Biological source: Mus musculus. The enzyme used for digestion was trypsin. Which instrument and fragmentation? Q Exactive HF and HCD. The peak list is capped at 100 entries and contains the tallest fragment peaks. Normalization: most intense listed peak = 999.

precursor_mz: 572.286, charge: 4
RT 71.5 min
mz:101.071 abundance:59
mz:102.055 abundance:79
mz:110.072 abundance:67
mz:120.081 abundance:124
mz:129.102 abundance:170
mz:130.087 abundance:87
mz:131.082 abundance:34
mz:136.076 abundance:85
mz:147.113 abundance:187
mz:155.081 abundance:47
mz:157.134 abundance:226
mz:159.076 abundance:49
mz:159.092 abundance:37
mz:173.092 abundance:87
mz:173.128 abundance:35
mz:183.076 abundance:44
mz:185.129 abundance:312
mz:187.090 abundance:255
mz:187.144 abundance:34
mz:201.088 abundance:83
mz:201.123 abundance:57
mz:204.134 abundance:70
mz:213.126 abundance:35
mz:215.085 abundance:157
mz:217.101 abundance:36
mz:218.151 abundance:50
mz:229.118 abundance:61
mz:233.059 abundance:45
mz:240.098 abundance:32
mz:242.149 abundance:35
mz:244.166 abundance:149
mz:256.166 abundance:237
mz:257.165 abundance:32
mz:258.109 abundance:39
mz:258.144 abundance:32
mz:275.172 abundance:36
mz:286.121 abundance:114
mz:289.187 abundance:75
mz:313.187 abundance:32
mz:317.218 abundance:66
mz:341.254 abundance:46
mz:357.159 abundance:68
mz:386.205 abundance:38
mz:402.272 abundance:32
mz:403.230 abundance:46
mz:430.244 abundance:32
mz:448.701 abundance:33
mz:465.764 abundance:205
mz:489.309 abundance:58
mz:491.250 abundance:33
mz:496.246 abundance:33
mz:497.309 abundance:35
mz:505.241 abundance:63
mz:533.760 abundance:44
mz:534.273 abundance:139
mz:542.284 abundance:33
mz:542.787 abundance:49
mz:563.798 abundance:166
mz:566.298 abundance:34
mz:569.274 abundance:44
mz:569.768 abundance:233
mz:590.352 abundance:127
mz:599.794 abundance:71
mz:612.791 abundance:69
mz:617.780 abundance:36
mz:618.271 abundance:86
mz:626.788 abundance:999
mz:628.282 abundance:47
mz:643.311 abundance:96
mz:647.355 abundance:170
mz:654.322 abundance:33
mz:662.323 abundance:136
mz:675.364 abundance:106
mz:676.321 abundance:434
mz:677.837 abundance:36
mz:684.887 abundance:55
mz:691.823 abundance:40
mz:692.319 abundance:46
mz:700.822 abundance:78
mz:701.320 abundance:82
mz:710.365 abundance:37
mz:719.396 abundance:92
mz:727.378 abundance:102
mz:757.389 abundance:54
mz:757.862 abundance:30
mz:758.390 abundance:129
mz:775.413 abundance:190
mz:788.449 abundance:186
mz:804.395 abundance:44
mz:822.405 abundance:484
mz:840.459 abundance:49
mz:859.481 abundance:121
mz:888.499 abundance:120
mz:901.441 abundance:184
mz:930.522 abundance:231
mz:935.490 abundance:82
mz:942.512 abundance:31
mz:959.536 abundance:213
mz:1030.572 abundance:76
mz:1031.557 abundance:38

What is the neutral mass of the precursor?
2285.115 Da; that is (m/z − 1.00728) times 4.

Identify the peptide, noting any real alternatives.
DAGQGRHSSLENVLCETSLAAK [99%]

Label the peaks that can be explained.
imm Q 101.071, imm E 102.055, imm H 110.072, y1-H2O+ 129.102, y1-NH3+ 130.087, y1+ 147.113, a2+ 159.076, y2-NH3+ 201.123, y2+ 218.151, y3+ 289.187, y4+ 402.272, b9++ 448.701, y5+ 489.309, b10-H2O++ 496.246, b10++ 505.241, b11++ 569.768, y6+ 590.352, b12-H2O++ 617.780, b12-NH3++ 618.271, b12++ 626.788, b13++ 676.321, y7+ 719.396, y8-H2O+ 804.395, y8+ 822.405, y9+ 935.490
Probable co-eluting peptide: LAALQLMQQK/2 at m/z 572.33, with b2+ 185.129, b3+ 256.166, y2+ 275.172, y3+ 403.230, b5+ 497.309, y4+ 534.273, y5+ 647.355, y6+ 775.413, y7+ 888.499, y8+ 959.536, y9+ 1030.572